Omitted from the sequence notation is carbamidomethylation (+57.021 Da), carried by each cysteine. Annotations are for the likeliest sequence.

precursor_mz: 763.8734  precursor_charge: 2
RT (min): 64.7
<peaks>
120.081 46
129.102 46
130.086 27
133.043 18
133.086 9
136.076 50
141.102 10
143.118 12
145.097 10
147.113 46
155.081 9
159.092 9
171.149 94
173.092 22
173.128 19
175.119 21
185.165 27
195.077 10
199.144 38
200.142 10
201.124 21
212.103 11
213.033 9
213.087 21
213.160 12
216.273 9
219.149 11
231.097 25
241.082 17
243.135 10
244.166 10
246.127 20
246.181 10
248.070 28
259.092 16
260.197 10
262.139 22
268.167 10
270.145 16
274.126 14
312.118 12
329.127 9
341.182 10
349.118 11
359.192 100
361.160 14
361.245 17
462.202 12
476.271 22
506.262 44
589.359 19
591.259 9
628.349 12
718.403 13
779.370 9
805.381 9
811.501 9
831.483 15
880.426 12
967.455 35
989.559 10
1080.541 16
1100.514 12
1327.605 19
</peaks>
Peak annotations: y1 +K = 147.113, y2 +D = 262.139, y3 +P = 359.192, y4 +F = 506.262, y6 +CI = 779.370, y7 +T = 880.426, y8 +S = 967.455, y9 +L = 1080.541, y11 +SC = 1327.605, b2 +VV = 199.144, y1-H2O = 129.102, y1-NH3 = 130.086, y3-H2O = 341.182, b3-H2O = 268.167, a2 = 171.149, internal LS-CO = 173.128, internal LS = 201.124, internal PD = 213.087, internal SC = 248.070, internal STC = 349.118, internal CLST = 462.202, imm. F = 120.081, imm. C(cam) = 133.043
Putative IDs:
  VVSCLSTCIFPDK isolated at M+1 [fairly high, 90%]
Modifications: only the fixed ones | Calculated mass: 1524.7316 Da | Explained intensity: 55% | Cleavages seen: 9 of 12 | Neutral mass: 1525.732 Da (M+1 peak) | Order taken from the database: S3-C4, C8-I9

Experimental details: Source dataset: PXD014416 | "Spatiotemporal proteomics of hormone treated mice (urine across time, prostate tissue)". The origin of the sample is Mus musculus. Conditions of this sample: material: prostate; treatment: untreated; time: 8 weeks. Cleavage enzyme: trypsin. Mass spectrometer: Q Exactive. Fragmentation method: HCD.